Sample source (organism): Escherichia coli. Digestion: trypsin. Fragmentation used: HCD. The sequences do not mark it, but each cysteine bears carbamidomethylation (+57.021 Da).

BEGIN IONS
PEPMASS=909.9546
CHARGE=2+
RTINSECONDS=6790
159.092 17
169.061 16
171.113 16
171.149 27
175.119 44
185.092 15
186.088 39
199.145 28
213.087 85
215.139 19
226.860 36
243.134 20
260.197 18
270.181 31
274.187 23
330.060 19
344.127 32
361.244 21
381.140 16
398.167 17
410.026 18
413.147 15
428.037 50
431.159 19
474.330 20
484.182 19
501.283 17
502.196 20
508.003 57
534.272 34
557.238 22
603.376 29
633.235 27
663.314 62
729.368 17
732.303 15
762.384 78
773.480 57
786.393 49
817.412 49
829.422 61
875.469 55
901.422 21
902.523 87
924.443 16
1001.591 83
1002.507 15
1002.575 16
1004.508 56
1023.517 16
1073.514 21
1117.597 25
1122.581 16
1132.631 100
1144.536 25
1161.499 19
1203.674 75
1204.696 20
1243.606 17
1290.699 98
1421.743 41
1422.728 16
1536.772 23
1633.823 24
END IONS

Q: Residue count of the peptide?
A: A total of 17 residues.

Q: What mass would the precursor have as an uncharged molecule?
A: 1817.895 Da; that is (m/z − 1.00728) times 2.

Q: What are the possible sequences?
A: ANPDMSAMVEGIELTLK
Certainty: almost certain, 99%
Close rivals: none found

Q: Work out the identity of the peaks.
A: 260.197 -> y2, 361.244 -> y3, 474.330 -> y4, 603.376 -> y5, 773.480 -> y7, 902.523 -> y8, 1001.591 -> y9, 1132.631 -> y10, 1203.674 -> y11, 1290.699 -> y12, 1421.743 -> y13, 1536.772 -> y14, 1633.823 -> y15, 817.412 -> y15^2, 186.088 -> b2, 398.167 -> b4, 169.061 -> b2-NH3, 381.140 -> b4-NH3, 344.127 -> int PDM, 431.159 -> int PDMS, 502.196 -> int PDMSA, 633.235 -> int PDMSAM
Likely co-fragmented peptide: NMITGAAQMDGAILVVAATDGPMPQTR (3+), giving 175.119 -> y1, 501.283 -> y4, 786.393 -> y7, 901.422 -> y8, 1073.514 -> y10, 1161.499 -> b12, 1243.606 -> y12